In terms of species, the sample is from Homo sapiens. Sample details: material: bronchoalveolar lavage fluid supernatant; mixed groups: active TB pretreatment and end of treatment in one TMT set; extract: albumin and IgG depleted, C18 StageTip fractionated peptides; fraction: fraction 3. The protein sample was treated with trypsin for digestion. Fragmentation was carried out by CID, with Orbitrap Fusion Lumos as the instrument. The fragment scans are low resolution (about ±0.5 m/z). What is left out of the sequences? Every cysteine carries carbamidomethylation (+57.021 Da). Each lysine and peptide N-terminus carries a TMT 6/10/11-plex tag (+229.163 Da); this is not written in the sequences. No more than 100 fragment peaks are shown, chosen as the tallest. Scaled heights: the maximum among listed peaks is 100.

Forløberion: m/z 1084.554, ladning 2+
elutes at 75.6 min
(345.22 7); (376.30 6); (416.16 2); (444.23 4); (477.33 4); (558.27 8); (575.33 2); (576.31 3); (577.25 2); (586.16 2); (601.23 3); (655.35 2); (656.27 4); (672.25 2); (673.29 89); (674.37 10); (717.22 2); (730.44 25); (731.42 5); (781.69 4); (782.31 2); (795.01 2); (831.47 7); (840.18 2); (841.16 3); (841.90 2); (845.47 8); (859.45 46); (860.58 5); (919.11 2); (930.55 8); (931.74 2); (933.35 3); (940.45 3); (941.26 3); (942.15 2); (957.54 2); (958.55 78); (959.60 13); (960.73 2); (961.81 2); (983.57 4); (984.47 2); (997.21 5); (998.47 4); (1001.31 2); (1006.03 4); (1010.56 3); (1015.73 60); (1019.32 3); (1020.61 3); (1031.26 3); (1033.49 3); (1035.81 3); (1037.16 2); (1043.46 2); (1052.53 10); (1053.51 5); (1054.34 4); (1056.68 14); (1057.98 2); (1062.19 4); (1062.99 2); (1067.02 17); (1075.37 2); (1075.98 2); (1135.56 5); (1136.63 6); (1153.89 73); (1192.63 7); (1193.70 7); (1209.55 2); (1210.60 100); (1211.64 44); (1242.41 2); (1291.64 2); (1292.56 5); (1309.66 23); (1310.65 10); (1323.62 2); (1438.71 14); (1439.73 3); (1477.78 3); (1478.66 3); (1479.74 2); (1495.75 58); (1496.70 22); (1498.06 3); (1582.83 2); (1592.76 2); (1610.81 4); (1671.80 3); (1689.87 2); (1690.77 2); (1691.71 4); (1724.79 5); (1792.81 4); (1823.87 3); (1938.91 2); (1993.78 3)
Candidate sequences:
1. DVNDWVGPPNDN[Ammonia-loss]GVTK (75%)
2. anything else (25%)
Assignments: 345.22: b1+, 376.30: y1+, 416.16: a2+, 444.23: b2+, 477.33: y2+, 576.31: y3+, 656.27: b4-NH3+, 673.29: b4+, 674.37: b4+ M+1, 730.44: y5+, 731.42: y5+ M+1, 831.47: a5+, 845.47: y6+, 859.45: b5+, 860.58: b5+ M+1, 930.55: a6+, 940.45: b6-H2O+, 958.55: b6+, 998.47: b7-NH3+, 1015.73: b7+, 1056.68: y8+, 1135.56: y9-H2O+, 1136.63: y9-NH3+, 1153.89: y9+, 1193.70: y10-NH3+, 1209.55: b9+, 1210.60: y10+, 1211.64: y10+ M+1, 1291.64: y11-H2O+, 1309.66: y11+, 1310.65: y11+ M+1, 1323.62: b10+, 1438.71: b11+, 1439.73: b11+ M+1, 1477.78: y12-H2O+, 1495.75: y12+, 1496.70: y12+ M+1, 1610.81: y13+, 1691.71: b14+, 1724.79: y14+, 1792.81: b15+, 1823.87: y15+